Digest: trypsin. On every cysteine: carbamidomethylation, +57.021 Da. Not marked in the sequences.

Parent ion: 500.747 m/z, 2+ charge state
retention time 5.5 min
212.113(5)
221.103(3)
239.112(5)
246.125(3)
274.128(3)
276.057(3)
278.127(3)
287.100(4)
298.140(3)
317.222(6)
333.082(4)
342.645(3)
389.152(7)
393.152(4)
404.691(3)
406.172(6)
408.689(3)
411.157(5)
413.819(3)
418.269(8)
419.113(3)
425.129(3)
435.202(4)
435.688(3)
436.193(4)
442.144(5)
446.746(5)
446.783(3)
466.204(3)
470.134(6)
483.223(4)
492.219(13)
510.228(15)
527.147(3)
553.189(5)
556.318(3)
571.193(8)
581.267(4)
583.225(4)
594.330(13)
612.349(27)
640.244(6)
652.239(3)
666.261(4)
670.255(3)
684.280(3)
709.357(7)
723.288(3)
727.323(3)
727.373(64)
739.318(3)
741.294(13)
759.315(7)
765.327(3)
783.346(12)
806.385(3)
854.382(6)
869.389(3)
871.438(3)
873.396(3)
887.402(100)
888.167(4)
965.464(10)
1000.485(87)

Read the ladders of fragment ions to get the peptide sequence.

A neutral mass of 999.479 Da follows from the precursor at m/z 500.747 with charge 2+.

Take water plus a proton (19.018) as the start and read the y series from the C-terminus:
y? 317.222: +298.204 = an unresolved gap
y? 418.269: +101.047 = T
y? 612.349: +194.080 = tentatively G + H, order unknown
y? 727.373: +115.024 = D
y? 887.402: +160.029 = C(+57.02)
Remainder from the last y ion to MH+: 113.08 = L/I

b ladder, read from the N-terminal end, beginning with a proton (1.007):
b? 389.152: +388.145 = an unresolved gap
b? 583.225: +194.073 = tentatively G + H, order unknown
b? 684.280: +101.055 = T
b? 783.346: +99.066 = V
b? 854.382: +71.036 = A
End of the b ladder to MH+ - H2O: 128.09 = K

From these steps alone: LCD<gap 194.073>TVAK. I and L are not distinguished.

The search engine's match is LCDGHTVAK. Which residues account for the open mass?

Gap 194.073 -> GH (194.080)
Total: 999.481 Da calculated, 999.479 Da from the precursor.

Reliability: 99%
Peak assignments: y8 = 887.402, y7 = 727.373, y6 = 612.349, y6-H2O = 594.330, b7 = 783.346, y4 = 418.269, y7-H2O = 709.357, b3 = 389.152, b8 = 854.382, y3 = 317.222, b6-H2O = 666.261, b5 = 583.225, y8-H2O++ = 435.202, y8-NH3++ = 435.688, b7-H2O = 765.327, b6 = 684.280, b6++ = 342.645, y8-H2O = 869.389, a2 = 246.125